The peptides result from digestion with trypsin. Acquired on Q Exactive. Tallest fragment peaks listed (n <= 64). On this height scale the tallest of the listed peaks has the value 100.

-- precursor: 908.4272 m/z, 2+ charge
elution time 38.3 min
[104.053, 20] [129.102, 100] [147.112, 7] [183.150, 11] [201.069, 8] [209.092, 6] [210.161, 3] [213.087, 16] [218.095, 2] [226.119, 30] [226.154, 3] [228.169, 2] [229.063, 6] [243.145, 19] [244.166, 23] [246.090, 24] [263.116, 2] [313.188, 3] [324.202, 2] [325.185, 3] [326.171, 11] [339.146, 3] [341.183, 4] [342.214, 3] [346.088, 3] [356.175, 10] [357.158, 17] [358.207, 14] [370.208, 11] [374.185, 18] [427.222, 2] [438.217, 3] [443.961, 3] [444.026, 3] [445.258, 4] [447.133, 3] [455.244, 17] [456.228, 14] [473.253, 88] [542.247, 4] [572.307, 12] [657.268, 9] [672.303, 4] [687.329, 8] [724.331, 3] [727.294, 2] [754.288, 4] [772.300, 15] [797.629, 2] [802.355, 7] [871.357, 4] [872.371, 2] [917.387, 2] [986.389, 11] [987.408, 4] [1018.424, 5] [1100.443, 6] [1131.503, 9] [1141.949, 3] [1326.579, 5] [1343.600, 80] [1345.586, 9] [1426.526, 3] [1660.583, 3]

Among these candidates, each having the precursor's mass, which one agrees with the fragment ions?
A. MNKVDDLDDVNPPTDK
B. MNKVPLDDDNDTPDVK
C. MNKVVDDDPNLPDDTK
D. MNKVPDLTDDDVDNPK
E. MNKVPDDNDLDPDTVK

Answer: D
Matched b and y ions: 6 for A, 7 for B, 7 for C, 14 for D and 7 for E.

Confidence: confident, 99%
Explained peaks:
y1-18: 129.102
b4: 473.253
b12: 1343.600
b2: 246.090
y2: 244.166
immonium M: 104.053
internal NK: 243.145
b3: 374.185
b4-18: 455.244
b3-17: 357.158
internal PD: 213.087
y3: 358.207
b4-17: 456.228
y5: 572.307
internal PDL: 326.171
b3-18: 356.175
y10: 1131.503
internal PDLTDD: 657.268
y6: 687.329
y1: 147.112
y7: 802.355
b2-17: 229.063
y9: 1018.424
b12-17: 1326.579
internal PDLTD: 542.247
a4: 445.258
b12(2+): 672.303
y3-17: 341.183
internal NKV: 342.214
internal DDD: 346.088
y2-18: 226.154
internal TDDD: 447.133
a2: 218.095
internal KV: 228.169
y8: 917.387